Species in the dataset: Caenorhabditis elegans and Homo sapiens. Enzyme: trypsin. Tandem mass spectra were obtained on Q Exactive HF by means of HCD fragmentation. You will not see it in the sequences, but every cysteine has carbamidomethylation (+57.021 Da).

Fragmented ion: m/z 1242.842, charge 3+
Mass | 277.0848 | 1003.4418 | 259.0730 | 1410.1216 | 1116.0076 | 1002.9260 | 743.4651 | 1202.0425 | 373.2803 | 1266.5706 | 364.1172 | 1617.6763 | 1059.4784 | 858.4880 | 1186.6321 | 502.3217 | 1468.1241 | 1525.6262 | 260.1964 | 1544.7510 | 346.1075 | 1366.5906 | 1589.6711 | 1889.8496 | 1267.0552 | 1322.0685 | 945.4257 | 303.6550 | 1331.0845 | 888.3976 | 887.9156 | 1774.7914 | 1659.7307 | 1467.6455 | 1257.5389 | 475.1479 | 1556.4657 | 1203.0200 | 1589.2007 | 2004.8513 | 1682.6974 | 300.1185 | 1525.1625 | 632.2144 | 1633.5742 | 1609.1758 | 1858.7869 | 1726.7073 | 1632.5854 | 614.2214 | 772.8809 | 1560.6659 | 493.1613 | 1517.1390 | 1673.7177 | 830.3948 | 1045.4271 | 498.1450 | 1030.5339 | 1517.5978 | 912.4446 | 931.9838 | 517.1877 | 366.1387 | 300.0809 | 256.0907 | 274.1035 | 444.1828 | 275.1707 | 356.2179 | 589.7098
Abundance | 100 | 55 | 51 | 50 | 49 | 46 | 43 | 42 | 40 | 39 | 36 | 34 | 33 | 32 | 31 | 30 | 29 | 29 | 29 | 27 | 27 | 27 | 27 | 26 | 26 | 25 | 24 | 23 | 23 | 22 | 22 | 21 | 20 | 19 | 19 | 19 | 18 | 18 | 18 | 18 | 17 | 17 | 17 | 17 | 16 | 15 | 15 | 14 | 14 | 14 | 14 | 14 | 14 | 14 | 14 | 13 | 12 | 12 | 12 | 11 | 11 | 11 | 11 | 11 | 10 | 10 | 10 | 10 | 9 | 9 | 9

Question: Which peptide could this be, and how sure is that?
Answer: M[+15.9949]ESEGGADDSAEEGDLLDDDDNEDRGDDQLELIK
How sure: 99%

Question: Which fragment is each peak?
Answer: 256.0907 (internal SEG-H2O), 259.0730 (b2-H2O), 260.1964 (y2), 274.1035 (internal SEG), 277.0848 (b2), 300.1185 (b3-CH4SO), 346.1075 (b3-H2O), 356.2179 (internal LEL), 364.1172 (b3), 373.2803 (y3), 444.1828 (internal DRGD), 475.1479 (b4-H2O), 493.1613 (b4), 502.3217 (y4), 743.4651 (y6), 772.8809 (y13++), 830.3948 (y14++), 858.4880 (y7), 887.9156 (y15++), 945.4257 (y16++), 1002.9260 (y17++), 1030.5339 (y9), 1059.4784 (y18++), 1116.0076 (y19++), 1186.6321 (y10), 1202.0425 (y21++), 1257.5389 (y22-H2O++), 1266.5706 (y22++), 1322.0685 (y23-H2O++), 1331.0845 (y23++), 1366.5906 (y24++), 1410.1216 (y25++), 1467.6455 (y26++), 1525.1625 (y27++), 1544.7510 (y13), 1560.6659 (y28++), 1589.2007 (y29++), 1609.1758 (y30-NH3++), 1617.6763 (y30++), 1673.7177 (y31-NH3++), 1774.7914 (y15), 1889.8496 (y16), 2004.8513 (y17)

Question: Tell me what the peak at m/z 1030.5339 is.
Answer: The ion y9 accounts for m/z 1030.5339: the last 9 residues (GDDQLELIK), charge 1+.

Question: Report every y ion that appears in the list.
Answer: y2, y3, y4, y6, y7, y9, y10, y13, y14, y15, y16, y17, y18, y19, y21, y22, y23, y24, y25, y26, y27, y28, y29 and y30.

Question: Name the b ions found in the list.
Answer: b2, b3 and b4.

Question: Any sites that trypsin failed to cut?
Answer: No cut occurred after R25, so the count is 1.